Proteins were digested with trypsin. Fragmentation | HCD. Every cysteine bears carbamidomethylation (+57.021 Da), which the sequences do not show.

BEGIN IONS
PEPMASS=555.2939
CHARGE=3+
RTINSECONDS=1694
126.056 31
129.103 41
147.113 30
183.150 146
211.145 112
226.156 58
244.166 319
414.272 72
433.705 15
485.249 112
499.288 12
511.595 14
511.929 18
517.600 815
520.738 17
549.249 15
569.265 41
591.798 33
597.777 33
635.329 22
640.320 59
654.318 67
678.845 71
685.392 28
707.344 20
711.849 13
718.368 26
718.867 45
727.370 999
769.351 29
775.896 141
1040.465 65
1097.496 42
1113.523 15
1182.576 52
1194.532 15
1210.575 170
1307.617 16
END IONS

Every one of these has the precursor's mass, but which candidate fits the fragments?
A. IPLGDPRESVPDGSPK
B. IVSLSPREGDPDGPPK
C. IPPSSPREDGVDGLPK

Selected: C, IPPSSPREDGVDGLPK. Tally of matched b and y ions: 5 for A, 3 for B and 11 for C.

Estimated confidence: almost certain, 99%
Annotated peaks: {"y1": 147.113, "y2": 244.166, "y4": 414.272, "y7": 685.392, "y12²⁺": 635.329, "y13²⁺": 678.845, "y14²⁺": 727.370, "y14³⁺": 485.249, "y15²⁺": 775.896, "y15³⁺": 517.600, "b2": 211.145, "b13": 1307.617, "b13²⁺": 654.318, "y1-H2O": 129.103, "y2-H2O": 226.156, "y14-H2O²⁺": 718.368, "a2": 183.150, "y14-H2O²⁺ M+1": 718.867}